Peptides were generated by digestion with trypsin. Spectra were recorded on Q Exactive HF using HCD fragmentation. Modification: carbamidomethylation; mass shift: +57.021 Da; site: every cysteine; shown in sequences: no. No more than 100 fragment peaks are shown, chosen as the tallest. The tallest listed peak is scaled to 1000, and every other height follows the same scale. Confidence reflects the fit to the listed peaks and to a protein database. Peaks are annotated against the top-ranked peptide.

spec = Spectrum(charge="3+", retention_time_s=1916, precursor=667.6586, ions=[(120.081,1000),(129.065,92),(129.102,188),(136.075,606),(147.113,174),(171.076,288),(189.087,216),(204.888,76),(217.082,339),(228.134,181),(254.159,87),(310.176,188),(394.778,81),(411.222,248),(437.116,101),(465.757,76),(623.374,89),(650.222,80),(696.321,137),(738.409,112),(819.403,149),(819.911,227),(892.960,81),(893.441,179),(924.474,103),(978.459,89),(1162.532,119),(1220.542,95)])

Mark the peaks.
147.113 [y1], 310.176 [y2], 411.222 [y3], 623.374 [y5], 738.409 [y6], 924.474 [y8], 819.403 [y14++], 892.960 [y15++], 217.082 [b2], 129.102 [y1-H2O], 189.087 [a2], 254.159 [int(PR)], 120.081 [imm. F], 136.075 [imm. Y], 819.911 [y14++ 13C]

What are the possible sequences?
TDFPRPESFGEDVLTYK
Assignment confidence: very strong, 99%